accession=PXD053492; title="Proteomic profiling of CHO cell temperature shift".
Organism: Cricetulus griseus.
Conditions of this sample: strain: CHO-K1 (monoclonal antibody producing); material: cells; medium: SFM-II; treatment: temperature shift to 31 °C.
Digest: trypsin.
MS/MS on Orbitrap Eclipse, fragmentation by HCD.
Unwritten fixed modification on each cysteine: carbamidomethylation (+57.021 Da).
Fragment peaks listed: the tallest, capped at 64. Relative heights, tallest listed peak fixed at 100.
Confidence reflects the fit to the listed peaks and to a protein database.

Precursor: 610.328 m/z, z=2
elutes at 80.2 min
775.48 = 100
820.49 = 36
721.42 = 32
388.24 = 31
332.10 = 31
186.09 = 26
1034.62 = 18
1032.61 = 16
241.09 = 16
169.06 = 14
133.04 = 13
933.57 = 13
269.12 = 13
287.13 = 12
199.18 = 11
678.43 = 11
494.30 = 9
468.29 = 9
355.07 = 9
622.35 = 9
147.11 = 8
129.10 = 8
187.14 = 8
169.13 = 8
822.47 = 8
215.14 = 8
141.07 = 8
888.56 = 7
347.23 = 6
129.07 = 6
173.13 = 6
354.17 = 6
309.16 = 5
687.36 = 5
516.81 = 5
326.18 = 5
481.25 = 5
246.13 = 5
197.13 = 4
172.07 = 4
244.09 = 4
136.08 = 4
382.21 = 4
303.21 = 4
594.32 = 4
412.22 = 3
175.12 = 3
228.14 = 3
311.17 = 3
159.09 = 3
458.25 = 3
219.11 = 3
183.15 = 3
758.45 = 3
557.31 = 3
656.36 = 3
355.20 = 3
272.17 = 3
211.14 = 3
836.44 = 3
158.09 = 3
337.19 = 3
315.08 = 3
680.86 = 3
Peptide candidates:
#1 GNCLPPLPVPR 90%
Explained intensity: 35%; Backbone bonds with an ion: 7 of 10; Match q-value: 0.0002; Measured neutral mass: 1218.641 Da
Marked peaks:
775.48 = 100 y7
820.49 = 36 unknown
721.42 = 32 unknown
388.24 = 31 y7++
332.10 = 31 b3
186.09 = 26 unknown
1034.62 = 18 unknown
1032.61 = 16 unknown
241.09 = 16 unknown
169.06 = 14 unknown
133.04 = 13 imm(C(cam))
933.57 = 13 unknown
269.12 = 13 unknown
287.13 = 12 unknown
199.18 = 11 unknown
678.43 = 11 y6
494.30 = 9 unknown
468.29 = 9 y4
355.07 = 9 unknown
622.35 = 9 unknown
147.11 = 8 unknown
129.10 = 8 unknown
187.14 = 8 unknown
169.13 = 8 unknown
822.47 = 8 unknown
215.14 = 8 unknown
141.07 = 8 unknown
888.56 = 7 y8
347.23 = 6 unknown
129.07 = 6 unknown
173.13 = 6 unknown
354.17 = 6 unknown
309.16 = 5 unknown
687.36 = 5 unknown
516.81 = 5 unknown
326.18 = 5 unknown
481.25 = 5 unknown
246.13 = 5 unknown
197.13 = 4 unknown
172.07 = 4 b2
244.09 = 4 unknown
136.08 = 4 unknown
382.21 = 4 unknown
303.21 = 4 unknown
594.32 = 4 unknown
412.22 = 3 unknown
175.12 = 3 y1
228.14 = 3 unknown
311.17 = 3 unknown
159.09 = 3 unknown
458.25 = 3 unknown
219.11 = 3 unknown
183.15 = 3 unknown
758.45 = 3 y7-NH3
557.31 = 3 unknown
656.36 = 3 unknown
355.20 = 3 unknown
272.17 = 3 y2
211.14 = 3 unknown
836.44 = 3 unknown
158.09 = 3 y1-NH3
337.19 = 3 unknown
315.08 = 3 b3-NH3
680.86 = 3 unknown
Another precursor seems to contribute: GQTLVVQFTVK (2+, m/z 610.35): y1 = 147.11, b2 = 186.09, b3 = 287.13, y3 = 347.23, y4 = 494.30, y5 = 622.35, y6 = 721.42, y7 = 820.49, y8 = 933.57, y9 = 1034.62